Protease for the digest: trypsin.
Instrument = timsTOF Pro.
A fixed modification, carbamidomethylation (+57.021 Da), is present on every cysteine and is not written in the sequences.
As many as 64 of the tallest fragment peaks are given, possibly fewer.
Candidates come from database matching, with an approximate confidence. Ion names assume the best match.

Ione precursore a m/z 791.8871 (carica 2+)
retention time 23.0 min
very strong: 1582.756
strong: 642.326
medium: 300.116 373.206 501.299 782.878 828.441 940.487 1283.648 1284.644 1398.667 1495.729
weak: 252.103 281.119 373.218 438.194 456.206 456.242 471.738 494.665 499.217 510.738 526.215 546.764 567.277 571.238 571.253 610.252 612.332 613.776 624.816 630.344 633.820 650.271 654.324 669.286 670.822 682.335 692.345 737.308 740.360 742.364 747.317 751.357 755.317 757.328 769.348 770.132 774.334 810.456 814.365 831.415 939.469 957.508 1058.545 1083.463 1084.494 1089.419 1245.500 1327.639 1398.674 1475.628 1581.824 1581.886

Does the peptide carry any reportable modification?
None to report.

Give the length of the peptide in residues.
14 residues in total.

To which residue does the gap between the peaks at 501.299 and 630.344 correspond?
The interval measures 129.045 and matches glutamate (E), residue mass 129.043.

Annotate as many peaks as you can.
  373.21 y3
  501.30 y4
  630.34 y5
  828.44 y7
  1283.65 y11
  642.33 y11(2+)
  1398.67 y12
  1495.73 y13
  300.12 b3
  526.22 b5
  755.32 b7
  612.33 y5-H2O
  939.47 y8-NH3
  633.82 y11-NH3(2+)
  737.31 b7-H2O
  782.88 precursor-H2O(2+)
  1582.76 precursor
  456.21 internal-PETQ
  456.24 internal-PTEK
  682.34 internal-PTEKPE

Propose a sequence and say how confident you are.
1) SPDPETQPTEKPEK [0.99]

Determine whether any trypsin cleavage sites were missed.
Missed sites: 0.

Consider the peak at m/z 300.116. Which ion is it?
Peak at m/z 300.116, assigned b3: the first 3 residues (SPD), charge 1+.

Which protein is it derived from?
Antithrombin-III (A0A8C2AQ65, Cyprinus carpio), residues 63 to 76; the same sequence is also encoded elsewhere (other genes: 3).

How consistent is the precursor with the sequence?
theoretical_mz=791.8834; error=+4.7 ppm.